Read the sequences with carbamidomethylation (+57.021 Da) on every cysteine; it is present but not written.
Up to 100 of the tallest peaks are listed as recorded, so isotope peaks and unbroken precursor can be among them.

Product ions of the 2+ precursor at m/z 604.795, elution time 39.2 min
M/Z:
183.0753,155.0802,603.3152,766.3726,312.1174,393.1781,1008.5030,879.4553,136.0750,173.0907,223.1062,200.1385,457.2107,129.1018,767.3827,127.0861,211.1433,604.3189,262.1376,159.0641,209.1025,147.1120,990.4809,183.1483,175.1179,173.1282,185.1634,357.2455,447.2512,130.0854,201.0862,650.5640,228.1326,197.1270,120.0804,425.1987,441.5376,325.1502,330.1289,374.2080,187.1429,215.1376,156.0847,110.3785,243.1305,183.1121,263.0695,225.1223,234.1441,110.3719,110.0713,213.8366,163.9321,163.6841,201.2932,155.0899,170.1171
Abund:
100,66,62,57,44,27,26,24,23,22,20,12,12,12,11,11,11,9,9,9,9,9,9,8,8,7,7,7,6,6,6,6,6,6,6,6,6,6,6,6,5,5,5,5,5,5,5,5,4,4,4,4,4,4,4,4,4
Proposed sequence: [+42.0106]-SAEIYPIMDK
Match probability: 99%
Elemental formula: C54H85N11O18S; Monoisotopic mass: 1207.5795 Da; Share of listed intensity explained: 57%; Cleavages seen: 6 of 9; Protein: Caspase-1 (CASP1, P29466); Protein positions: 149-158; Protein's organism: Homo sapiens; Neutral mass: 1207.575 Da; Order taken from the database: S1-A2, Y5-I7
Annotation: y1 = 147.1120 | y2 = 262.1376 | y3 = 393.1781 | y6 = 766.3726 | y7 = 879.4553 | y8 = 1008.5030 | b2 = 201.0862 | b3 = 330.1289 | y1-H2O = 129.1018 | y1-NH3 = 130.0854 | y8-H2O = 990.4809 | b2-H2O = 183.0753 | b3-H2O = 312.1174 | b4-H2O = 425.1987 | a2 = 173.0907 | internal-PI-CO = 183.1483 | internal-PI = 211.1433 | internal-EI-CO = 215.1376 | internal-EI-H2O = 225.1223 | internal-EI = 243.1305 | internal-IYP = 374.2080 | internal-PIMD = 457.2107 | imm Y = 136.0750 | y6 isotope = 767.3827

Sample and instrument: Organism(s): Homo sapiens. For digestion, trypsin was used. The fragments were produced by HCD.